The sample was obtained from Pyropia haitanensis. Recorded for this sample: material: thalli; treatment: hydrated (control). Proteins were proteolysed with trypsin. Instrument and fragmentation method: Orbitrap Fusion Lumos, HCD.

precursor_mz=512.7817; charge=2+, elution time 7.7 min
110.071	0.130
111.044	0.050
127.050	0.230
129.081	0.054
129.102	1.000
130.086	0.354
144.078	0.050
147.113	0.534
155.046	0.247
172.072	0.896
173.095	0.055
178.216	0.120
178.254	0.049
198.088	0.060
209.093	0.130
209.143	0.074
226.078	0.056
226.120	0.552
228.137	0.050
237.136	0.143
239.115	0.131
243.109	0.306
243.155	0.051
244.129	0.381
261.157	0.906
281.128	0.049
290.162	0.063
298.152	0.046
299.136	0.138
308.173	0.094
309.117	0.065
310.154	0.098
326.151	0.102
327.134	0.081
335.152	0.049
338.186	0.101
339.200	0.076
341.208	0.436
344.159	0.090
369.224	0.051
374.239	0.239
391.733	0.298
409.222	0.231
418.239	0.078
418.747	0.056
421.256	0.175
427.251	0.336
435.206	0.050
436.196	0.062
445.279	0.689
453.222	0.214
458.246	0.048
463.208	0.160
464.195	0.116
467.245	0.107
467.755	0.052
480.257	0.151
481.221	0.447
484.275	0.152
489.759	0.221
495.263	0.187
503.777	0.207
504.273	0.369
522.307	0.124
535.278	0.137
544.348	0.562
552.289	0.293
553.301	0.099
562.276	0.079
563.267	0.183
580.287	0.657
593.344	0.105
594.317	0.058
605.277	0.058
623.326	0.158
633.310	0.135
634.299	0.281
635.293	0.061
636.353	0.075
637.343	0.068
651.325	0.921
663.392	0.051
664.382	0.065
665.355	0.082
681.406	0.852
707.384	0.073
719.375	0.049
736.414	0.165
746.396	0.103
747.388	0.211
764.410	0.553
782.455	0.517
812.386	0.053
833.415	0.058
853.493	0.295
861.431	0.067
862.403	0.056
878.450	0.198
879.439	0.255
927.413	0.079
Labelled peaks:
y1 +K: 147.113
y2 +N: 261.157
y3 +I: 374.239
y4 +A: 445.279
y5 +V: 544.348
y6 +H: 681.406
y6++: 341.208
y7 +T: 782.455
y7++: 391.733
y8 +A: 853.493
y8++: 427.251
y9++ +N: 484.275
b2 +GN: 172.072
b3 +A: 243.109
b4 +T: 344.159
b5 +H: 481.221
b6 +V: 580.287
b7 +A: 651.325
b8 +I: 764.410
b9 +N: 878.450
y1-H2O: 129.102
y1-NH3: 130.086
y2-NH3: 244.129
y6-NH3: 664.382
y8-H2O++: 418.239
b2-NH3: 155.046
b4-H2O: 326.151
b4-NH3: 327.134
b5-H2O: 463.208
b5-NH3: 464.195
b6-H2O: 562.276
b6-NH3: 563.267
b7-H2O: 633.310
b7-NH3: 634.299
b8-H2O: 746.396
b8-NH3: 747.388
b9-NH3: 861.431
a2: 144.078
a5: 453.222
a6: 552.289
a7: 623.326
a8: 736.414
precursor-H2O++: 503.777
precursor-NH3++: 504.273
internal AT: 173.095
internal HV-CO: 209.143
internal IN: 228.137
internal HV: 237.136
internal TH: 239.115
internal HVA: 308.173
internal ATH: 310.154
internal THV: 338.186
internal ATHV: 409.222
internal HVAI: 421.256
immonium H: 110.071
Peptide call: GNATHVAINK (very high)
PTMs: none
Matched intensity: 79%
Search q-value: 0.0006
Stretches of unproven order: none